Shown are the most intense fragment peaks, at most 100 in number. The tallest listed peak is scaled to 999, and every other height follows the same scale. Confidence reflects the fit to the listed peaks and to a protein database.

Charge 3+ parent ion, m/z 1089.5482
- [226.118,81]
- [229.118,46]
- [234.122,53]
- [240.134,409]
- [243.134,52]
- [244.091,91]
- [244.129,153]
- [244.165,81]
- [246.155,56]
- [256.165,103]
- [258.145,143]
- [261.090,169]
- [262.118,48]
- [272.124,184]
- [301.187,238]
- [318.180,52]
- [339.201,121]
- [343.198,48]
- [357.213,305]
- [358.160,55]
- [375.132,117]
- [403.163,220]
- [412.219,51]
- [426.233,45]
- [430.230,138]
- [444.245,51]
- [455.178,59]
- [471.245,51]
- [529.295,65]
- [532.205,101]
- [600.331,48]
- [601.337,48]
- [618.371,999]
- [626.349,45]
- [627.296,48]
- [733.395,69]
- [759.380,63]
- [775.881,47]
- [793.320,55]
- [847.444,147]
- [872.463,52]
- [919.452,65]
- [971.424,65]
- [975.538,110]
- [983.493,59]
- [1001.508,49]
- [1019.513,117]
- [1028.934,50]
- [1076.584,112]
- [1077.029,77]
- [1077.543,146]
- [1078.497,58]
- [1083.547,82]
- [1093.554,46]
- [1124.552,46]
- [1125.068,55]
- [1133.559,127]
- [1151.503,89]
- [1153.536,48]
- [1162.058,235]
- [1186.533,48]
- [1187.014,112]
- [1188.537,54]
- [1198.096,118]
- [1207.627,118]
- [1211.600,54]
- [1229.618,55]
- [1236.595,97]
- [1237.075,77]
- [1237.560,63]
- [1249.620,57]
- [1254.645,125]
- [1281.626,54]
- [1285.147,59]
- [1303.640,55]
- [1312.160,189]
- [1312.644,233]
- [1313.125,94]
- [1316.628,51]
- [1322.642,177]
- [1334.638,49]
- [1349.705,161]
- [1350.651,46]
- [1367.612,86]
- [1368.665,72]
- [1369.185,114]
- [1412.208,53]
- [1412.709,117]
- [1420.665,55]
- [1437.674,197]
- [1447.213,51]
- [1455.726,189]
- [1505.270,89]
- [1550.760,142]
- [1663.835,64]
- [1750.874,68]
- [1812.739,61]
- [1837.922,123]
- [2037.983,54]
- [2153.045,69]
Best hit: EKVSSIDLEIDSLSSLLDDMTKNDPFKAR
Match confidence: secure, 99%
Next best: -
Formula: C140H232N36O51S
Monoisotopic mass: 3265.6388 Da
Precursor error: -4.9 ppm
Intensity explained: 57%
Backbone bonds with an ion: 24 of 28
Species: Homo sapiens
Order taken from the database: E1-K2, S12-L13, P25-F26, A28-R29
Annotation:
| m/z | ion |
|---|---|
| 246.155 | y(2) |
| 618.371 | y(5) |
| 733.395 | y(6) |
| 847.444 | y(7) |
| 975.538 | y(8) |
| 1076.584 | y(9) |
| 1207.627 | y(10) |
| 1322.642 | y(11) |
| 1437.674 | y(12) |
| 1550.760 | y(13) |
| 775.881 | y(13)²⁺ |
| 1663.835 | y(14) |
| 1750.874 | y(15) |
| 1837.922 | y(16) |
| 919.452 | y(16)²⁺ |
| 1019.513 | y(18)²⁺ |
| 2153.045 | y(19) |
| 1077.029 | y(19)²⁺ |
| 1133.559 | y(20)²⁺ |
| 1198.096 | y(21)²⁺ |
| 1254.645 | y(22)²⁺ |
| 1312.160 | y(23)²⁺ |
| 1368.665 | y(24)²⁺ |
| 1412.208 | y(25)²⁺ |
| 1455.726 | y(26)²⁺ |
| 1505.270 | y(27)²⁺ |
| 258.145 | b(2) |
| 357.213 | b(3) |
| 444.245 | b(4) |
| 759.380 | b(7) |
| 872.463 | b(8) |
| 1001.508 | b(9) |
| 1229.618 | b(11) |
| 1447.213 | b(26)²⁺ |
| 601.337 | y(5)-NH3 |
| 1420.665 | y(12)-NH3 |
| 1124.552 | y(20)-H2O²⁺ |
| 1125.068 | y(20)-NH3²⁺ |
| 1303.640 | y(23)-NH3²⁺ |
| 240.134 | b(2)-H2O |
| 339.201 | b(3)-H2O |
| 426.233 | b(4)-H2O |
| 626.349 | b(6)-H2O |
| 983.493 | b(9)-H2O |
| 1211.600 | b(11)-H2O |
| 1412.709 | b(13)-NH3 |
| 1316.628 | b(24)-NH3²⁺ |
| 1083.547 | parent-H2O³⁺ |
| 229.118 | ID internal |
| 243.134 | LE internal |
| 358.160 | DLE internal |
| 471.245 | IDLE internal |

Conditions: The sample is from Homo sapiens. Experimental condition: clinical group: rheumatoid arthritis; material: CD14+ monocytes; method: LC-MS/MS Q Exactive. Protein digestion was performed with trypsin. MS/MS fragmentation: HCD.